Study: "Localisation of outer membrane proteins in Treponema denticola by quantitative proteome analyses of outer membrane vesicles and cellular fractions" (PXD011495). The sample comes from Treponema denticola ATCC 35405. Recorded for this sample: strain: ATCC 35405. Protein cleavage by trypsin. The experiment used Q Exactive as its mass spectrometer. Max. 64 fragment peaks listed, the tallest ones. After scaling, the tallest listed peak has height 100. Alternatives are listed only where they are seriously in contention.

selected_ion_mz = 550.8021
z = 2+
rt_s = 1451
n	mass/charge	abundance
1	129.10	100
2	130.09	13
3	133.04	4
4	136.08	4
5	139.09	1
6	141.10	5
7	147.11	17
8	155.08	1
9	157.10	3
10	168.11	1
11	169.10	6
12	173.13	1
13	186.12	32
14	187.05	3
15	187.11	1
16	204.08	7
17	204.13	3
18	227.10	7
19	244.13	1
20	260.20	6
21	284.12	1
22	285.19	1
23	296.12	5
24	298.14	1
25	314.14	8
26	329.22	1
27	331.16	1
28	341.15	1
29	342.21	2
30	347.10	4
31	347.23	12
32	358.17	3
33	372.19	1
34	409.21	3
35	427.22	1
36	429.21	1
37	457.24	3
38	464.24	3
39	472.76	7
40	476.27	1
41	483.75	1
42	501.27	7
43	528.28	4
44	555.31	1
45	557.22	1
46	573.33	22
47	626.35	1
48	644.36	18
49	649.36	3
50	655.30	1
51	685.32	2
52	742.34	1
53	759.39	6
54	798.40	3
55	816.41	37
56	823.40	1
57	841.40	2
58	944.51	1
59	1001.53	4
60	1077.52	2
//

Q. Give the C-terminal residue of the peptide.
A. Lysine (K).

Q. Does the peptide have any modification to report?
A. No, nothing to report.

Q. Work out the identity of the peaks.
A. a2 at 129.10, y1-NH3 at 130.09, b2-H2O at 139.09, AP-CO internal at 141.10, y1 at 147.11, b2 at 157.10, AP internal at 169.10, GK internal at 186.12, PE internal at 227.10, y2 at 260.20, DAP internal at 284.12, b3 at 285.19, PES-H2O internal at 296.12, APE internal at 298.14, PES internal at 314.14, y3-H2O at 329.22, GDAP internal at 341.15, b4 at 342.21, y3 at 347.23, GKGD internal at 358.17, KGDA internal at 372.19, PESL internal at 427.22, b5 at 457.24, y9-NH3++ at 464.24, y9++ at 472.76, y4 at 476.27, y10++ at 501.27, b6 at 528.28, y5-H2O at 555.31, y5 at 573.33, y6-H2O at 626.35, y6 at 644.36, y7 at 759.39, y8-H2O at 798.40, y8 at 816.41, b9-H2O at 823.40, b9 at 841.40, y9 at 944.51, y10 at 1001.53

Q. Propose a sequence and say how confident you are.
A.
1. VGKGDAPESLK (firm)

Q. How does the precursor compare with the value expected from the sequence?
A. Theoretical m/z = 550.8009, thus error = +2.1 ppm.